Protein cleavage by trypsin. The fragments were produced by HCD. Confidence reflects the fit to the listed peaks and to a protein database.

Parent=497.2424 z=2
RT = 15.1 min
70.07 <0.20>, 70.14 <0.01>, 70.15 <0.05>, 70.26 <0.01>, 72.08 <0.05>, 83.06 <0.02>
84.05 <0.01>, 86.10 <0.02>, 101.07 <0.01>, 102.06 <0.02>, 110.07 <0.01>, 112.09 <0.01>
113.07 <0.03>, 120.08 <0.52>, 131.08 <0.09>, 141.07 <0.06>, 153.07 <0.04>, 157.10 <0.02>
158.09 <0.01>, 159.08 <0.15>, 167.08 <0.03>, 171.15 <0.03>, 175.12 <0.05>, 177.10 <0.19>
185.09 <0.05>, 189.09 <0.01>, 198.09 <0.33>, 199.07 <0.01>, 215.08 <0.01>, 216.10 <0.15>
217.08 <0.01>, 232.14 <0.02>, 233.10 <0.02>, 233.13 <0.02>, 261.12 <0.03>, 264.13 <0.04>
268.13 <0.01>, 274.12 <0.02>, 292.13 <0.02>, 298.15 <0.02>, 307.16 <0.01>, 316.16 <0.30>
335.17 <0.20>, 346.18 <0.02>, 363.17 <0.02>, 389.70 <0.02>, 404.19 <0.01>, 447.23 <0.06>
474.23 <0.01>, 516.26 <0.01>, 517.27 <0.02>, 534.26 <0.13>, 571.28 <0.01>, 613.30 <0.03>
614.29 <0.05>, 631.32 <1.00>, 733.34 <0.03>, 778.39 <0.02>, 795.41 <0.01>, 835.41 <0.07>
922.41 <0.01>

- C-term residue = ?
  Residue: arginine (R).

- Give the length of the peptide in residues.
  10 residues.

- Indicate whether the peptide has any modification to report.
  No, there is none to report.

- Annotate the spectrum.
  70.07,imm(P)
112.09,imm(R-NH3)
120.08,imm(F)
131.08,a2
141.07,b2-H2O
157.10,internal PS-CO
158.09,y1-NH3
159.08,b2
167.08,internal PS-H2O
175.12,y1
185.09,internal PS
189.09,internal ST
198.09,b3-H2O
216.10,b3
232.14,y2
274.12,internal SGF-H2O
292.13,internal SGF
307.16,y6-H2O(2+)
316.16,y6(2+)
335.17,a4
346.18,y3
363.17,b4
389.70,y7(2+)
447.23,y4
516.26,y5-H2O
534.26,y5
613.30,y6-H2O
614.29,y6-NH3
631.32,y6
778.39,y7
835.41,y8

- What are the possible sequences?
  {"ASGFPSTNGR": 0.99}

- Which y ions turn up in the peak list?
  y1, y2, y3, y4, y5, y6, y7 and y8.

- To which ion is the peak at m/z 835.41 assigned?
  m/z 835.41 is identified as y8, representing the last 8 residues (GFPSTNGR), charge 1+.

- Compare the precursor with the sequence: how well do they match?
  The m/z calculates to 497.2411, so the error is +2.7 ppm.